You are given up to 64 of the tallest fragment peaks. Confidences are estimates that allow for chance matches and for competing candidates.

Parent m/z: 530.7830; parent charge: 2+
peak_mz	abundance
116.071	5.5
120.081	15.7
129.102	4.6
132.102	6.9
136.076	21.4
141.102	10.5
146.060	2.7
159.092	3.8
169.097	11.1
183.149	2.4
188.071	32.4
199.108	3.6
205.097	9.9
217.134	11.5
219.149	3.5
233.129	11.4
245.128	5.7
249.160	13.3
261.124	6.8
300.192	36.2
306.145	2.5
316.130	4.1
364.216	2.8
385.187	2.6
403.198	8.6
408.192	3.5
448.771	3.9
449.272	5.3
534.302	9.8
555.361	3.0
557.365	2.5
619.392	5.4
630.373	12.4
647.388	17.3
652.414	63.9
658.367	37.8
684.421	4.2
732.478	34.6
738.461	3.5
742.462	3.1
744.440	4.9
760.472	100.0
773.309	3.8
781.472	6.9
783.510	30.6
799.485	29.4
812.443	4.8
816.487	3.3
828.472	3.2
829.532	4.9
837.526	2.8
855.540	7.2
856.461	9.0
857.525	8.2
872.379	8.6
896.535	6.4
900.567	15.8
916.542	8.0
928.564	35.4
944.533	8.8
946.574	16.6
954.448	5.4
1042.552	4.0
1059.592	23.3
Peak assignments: 120.081 Imm-F, 159.092 Imm-W, 205.097 y(1), 306.145 y(2), 385.187 y(3)-H2O, 403.198 y(3), 630.373 a(6), 658.367 b(6), 828.472 a(8), 856.461 b(8)
Top hit: SGRFPLPTW [highly likely]
Modifications: none
Theoretical neutral mass: 1059.5502 Da
Precursor error: +1.2 ppm
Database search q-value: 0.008
Protein: Adenine nucleotide translocase lysine N-methyltransferase (ANTKMT, Q9BQD7)
Stretches of unproven order: S1-L6

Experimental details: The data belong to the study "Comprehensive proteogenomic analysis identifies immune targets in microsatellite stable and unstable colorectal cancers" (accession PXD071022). The sample originates from Homo sapiens. Recorded for this sample: material: primary tumor tissue (colon); clinical group: colorectal adenocarcinoma; extract: HLA class I peptides (W6/32 immunoprecipitation). No digest: the peptides were measured without adding a protease. Tandem mass spectra were obtained on Orbitrap Ascend.